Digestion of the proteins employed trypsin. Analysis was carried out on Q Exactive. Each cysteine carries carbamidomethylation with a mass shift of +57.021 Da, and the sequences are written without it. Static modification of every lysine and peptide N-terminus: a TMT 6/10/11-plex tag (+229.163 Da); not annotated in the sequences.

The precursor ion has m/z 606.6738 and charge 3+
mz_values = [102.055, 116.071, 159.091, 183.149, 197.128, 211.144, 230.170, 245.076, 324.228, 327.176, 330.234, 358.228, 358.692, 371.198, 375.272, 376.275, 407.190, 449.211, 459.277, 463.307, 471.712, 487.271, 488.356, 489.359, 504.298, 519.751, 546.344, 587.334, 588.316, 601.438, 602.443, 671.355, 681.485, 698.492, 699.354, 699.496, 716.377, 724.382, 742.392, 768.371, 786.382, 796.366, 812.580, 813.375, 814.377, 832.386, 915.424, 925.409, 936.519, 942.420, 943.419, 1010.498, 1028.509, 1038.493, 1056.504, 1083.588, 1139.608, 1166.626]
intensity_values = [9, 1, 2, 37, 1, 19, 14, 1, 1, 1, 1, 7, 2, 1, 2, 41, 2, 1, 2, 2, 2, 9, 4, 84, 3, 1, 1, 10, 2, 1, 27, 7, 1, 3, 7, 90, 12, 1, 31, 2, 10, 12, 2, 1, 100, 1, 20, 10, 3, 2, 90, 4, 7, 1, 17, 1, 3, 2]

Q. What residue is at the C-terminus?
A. Lysine, i.e. K.

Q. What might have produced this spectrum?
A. QEM(+15.99)ENELPLIK
Assignment confidence: 99%

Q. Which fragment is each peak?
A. 102.055 is immonium E | 230.170 is intact tag | 324.228 is int. LPL | 330.234 is a1 | 358.228 is b1 | 376.275 is y1 | 459.277 is a2 | 487.271 is b2 | 489.359 is y2 | 602.443 is y3 | 681.485 is y4-H2O | 699.354 is b4-CH4SO | 699.496 is y4 | 812.580 is y5

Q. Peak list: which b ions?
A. b1 and b2.

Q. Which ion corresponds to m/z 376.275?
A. The signal at m/z 376.275 is annotated y1: the last residue (K), charge 1+.